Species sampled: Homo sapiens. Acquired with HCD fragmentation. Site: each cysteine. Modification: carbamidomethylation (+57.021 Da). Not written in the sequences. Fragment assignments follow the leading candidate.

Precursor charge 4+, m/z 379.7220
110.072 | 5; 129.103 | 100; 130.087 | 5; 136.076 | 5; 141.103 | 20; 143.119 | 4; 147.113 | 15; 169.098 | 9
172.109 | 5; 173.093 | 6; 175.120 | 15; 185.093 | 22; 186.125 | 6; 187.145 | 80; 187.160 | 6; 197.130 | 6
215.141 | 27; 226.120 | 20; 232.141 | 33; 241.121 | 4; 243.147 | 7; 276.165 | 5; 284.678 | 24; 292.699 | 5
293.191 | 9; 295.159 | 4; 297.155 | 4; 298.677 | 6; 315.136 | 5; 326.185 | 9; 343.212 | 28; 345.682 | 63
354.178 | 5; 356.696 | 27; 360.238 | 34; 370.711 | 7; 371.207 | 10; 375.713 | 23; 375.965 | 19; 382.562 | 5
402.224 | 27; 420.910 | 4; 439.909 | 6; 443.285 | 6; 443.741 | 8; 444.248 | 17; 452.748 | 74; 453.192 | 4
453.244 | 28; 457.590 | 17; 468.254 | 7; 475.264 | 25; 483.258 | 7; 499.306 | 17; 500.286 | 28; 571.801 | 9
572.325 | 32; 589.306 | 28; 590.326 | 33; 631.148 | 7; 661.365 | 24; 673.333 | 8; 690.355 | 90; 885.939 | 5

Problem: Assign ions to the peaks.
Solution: 175.120 = y1 | 232.141 = y2 | 360.238 = y3 | 475.264 = y4 | 589.306 = y5 | 295.159 = y5++ | 690.355 = y6 | 345.682 = y6++ | 402.224 = y7++ | 452.748 = y8++ | 382.562 = y10+++ | 444.248 = y12+++ | 186.125 = b2 | 371.207 = b4 | 499.306 = b5 | 343.212 = y3-NH3 | 172.109 = y3-NH3++ | 673.333 = y6-NH3 | 443.741 = y8-H2O++ | 500.286 = y9-H2O++ | 169.098 = b2-NH3 | 354.178 = b4-NH3 | 187.145 = IT-CO internal | 197.130 = IT-H2O internal | 215.141 = IT internal | 243.147 = NK internal

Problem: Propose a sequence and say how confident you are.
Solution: {"GKANKITITNDKGR": 0.99}